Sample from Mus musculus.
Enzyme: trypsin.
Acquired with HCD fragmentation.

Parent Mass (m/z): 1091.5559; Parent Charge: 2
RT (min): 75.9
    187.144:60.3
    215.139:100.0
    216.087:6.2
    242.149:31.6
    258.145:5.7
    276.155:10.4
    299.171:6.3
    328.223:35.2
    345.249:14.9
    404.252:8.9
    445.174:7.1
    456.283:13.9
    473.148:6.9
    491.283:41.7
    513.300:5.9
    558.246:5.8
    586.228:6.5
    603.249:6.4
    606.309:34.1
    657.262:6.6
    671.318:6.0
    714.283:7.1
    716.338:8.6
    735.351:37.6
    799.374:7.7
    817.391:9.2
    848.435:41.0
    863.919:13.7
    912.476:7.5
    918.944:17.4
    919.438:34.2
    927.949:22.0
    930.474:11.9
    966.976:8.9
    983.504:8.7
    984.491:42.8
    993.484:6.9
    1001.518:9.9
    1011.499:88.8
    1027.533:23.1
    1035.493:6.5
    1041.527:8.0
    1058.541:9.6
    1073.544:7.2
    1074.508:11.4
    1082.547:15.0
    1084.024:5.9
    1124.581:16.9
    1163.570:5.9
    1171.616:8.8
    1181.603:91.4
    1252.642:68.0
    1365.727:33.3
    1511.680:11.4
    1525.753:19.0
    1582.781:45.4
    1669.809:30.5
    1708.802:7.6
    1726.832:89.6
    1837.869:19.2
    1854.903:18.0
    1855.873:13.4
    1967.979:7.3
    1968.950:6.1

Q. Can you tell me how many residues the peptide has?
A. 20 residues long.

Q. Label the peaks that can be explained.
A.
- 187.144: a2
- 215.139: b2
- 242.149: LQ internal
- 258.145: y2-H2O
- 276.155: y2
- 299.171: LQG internal
- 328.223: b3
- 404.252: y3
- 456.283: b4
- 491.283: y4
- 513.300: b5
- 606.309: y5
- 735.351: y6
- 799.374: b8-H2O
- 817.391: b8
- 848.435: y7
- 863.919: y16²⁺
- 918.944: y17-H2O²⁺
- 919.438: y17-NH3²⁺
- 927.949: y17²⁺
- 930.474: b9
- 983.504: b10-H2O
- 984.491: y18²⁺
- 993.484: y8-H2O
- 1001.518: b10
- 1011.499: y8
- 1058.541: b11
- 1082.547: prec-H2O²⁺
- 1124.581: y9
- 1171.616: b12
- 1181.603: y10
- 1252.642: y11
- 1365.727: y12
- 1525.753: y13
- 1582.781: y14
- 1669.809: y15
- 1708.802: y16-H2O
- 1726.832: y16
- 1837.869: y17-NH3
- 1854.903: y17
- 1967.979: y18

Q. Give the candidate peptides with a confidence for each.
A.
1) TLLQGSGC[Carbamidomethyl]LAGIYLEDSKEK: 0.99

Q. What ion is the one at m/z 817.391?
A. The peak at m/z 817.391 is assigned to b8, which represents the first 8 residues (TLLQGSGC), charge 1+.

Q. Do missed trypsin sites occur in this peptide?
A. Missed cleavage count: 1; located after K18.